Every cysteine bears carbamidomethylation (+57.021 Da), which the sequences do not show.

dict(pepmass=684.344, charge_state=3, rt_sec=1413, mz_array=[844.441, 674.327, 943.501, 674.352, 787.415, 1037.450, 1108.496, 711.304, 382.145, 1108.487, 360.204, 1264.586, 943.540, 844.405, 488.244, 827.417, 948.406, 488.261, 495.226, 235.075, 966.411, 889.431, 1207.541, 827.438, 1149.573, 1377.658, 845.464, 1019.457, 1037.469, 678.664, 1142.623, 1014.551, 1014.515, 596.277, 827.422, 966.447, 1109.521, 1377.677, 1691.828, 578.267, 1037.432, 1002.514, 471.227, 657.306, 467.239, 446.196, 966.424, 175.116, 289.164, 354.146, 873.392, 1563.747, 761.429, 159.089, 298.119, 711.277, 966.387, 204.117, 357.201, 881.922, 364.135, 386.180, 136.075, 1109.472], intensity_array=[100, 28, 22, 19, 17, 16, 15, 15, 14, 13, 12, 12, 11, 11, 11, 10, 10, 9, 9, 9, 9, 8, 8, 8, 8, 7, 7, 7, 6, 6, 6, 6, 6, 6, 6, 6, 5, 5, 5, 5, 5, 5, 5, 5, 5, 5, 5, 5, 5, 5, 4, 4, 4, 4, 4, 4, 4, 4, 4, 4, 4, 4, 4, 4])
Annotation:
ion	m/z
y1 +R	175.12
y2 +N	289.16
y3 +A	360.20
y4 +Q	488.26
y5 +W	674.33
y6 +L	787.42
y7 +G	844.44
y8 +V	943.50
y9 +A	1014.55
y11 +GA	1142.62
b2 +M[+15.9949]S	235.08
b3 +F	382.15
b4 +I	495.23
b5 +T	596.28
b6 +D	711.30
b9 +PTG	966.42
b10 +A	1037.47
b11 +A	1108.50
b12 +V	1207.54
b13 +G	1264.59
b14 +L	1377.68
b15 +W	1563.75
b16 +Q	1691.83
y4-NH3	471.23
y5-NH3	657.31
y7-NH3	827.42
b3-H2O	364.14
b5-H2O	578.27
b9-H2O	948.41
b10-H2O	1019.46
a3	354.15
a4	467.24
parent-NH3^3	678.66
int. WQA	386.18
imm. W	159.09
Proposed sequence: M[+15.9949]SFITDPTGAAVGLWQANR (90%)
Mods: oxidation on M1; Monoisotopic mass: 2049.9942 Da; Bond coverage: 16 of 18; Residues whose order the peaks leave open: M1-S2, P7-T8

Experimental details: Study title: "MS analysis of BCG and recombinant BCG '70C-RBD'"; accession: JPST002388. Sample conditions: organism: Mycobacterium bovis BCG; medium: Sauton medium; extract: SDS-PAGE gel band, in-gel trypsin digest. Protease for the digest: trypsin. The instrument was TripleTOF 5600.